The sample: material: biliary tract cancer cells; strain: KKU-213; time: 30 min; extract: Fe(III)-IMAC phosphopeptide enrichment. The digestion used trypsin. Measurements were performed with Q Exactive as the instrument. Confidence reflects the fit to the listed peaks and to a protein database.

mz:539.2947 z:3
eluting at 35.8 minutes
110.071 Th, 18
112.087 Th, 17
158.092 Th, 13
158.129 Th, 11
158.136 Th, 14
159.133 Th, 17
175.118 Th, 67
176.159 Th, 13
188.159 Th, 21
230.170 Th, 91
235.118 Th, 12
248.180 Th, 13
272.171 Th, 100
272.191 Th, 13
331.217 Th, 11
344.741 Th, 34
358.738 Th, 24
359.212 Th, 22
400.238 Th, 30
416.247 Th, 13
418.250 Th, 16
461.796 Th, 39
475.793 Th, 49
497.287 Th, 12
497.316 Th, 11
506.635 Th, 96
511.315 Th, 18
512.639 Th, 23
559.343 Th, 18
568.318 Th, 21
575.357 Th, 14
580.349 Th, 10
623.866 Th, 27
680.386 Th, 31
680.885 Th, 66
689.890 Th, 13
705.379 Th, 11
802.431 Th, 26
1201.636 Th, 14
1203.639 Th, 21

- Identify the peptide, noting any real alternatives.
  [TMT6plex]-EK[TMT6plex]PHAGVS[Phospho]PR
Conf.: confident, 99%

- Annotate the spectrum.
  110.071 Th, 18 [imm H]
112.087 Th, 17 [imm R-NH3]
158.092 Th, 13 [y1-NH3]
158.129 Th, 11 [?]
158.136 Th, 14 [?]
159.133 Th, 17 [?]
175.118 Th, 67 [y1]
176.159 Th, 13 [?]
188.159 Th, 21 [?]
230.170 Th, 91 [cleaved tag]
235.118 Th, 12 [int(PH)]
248.180 Th, 13 [?]
272.171 Th, 100 [y2]
272.191 Th, 13 [?]
331.217 Th, 11 [a1]
344.741 Th, 34 [?]
358.738 Th, 24 [b2²⁺]
359.212 Th, 22 [b1]
400.238 Th, 30 [?]
416.247 Th, 13 [?]
418.250 Th, 16 [?]
461.796 Th, 39 [?]
475.793 Th, 49 [b4²⁺]
497.287 Th, 12 [y5-H3PO4]
497.316 Th, 11 [?]
506.635 Th, 96 [precursor-H3PO4³⁺]
511.315 Th, 18 [b5²⁺]
512.639 Th, 23 [?]
559.343 Th, 18 [?]
568.318 Th, 21 [y6-H3PO4]
575.357 Th, 14 [?]
580.349 Th, 10 [b7-H2O²⁺]
623.866 Th, 27 [b8-H3PO4²⁺]
680.386 Th, 31 [?]
680.885 Th, 66 [?]
689.890 Th, 13 [?]
705.379 Th, 11 [y7-H3PO4]
802.431 Th, 26 [y8-H3PO4]
1201.636 Th, 14 [?]
1203.639 Th, 21 [?]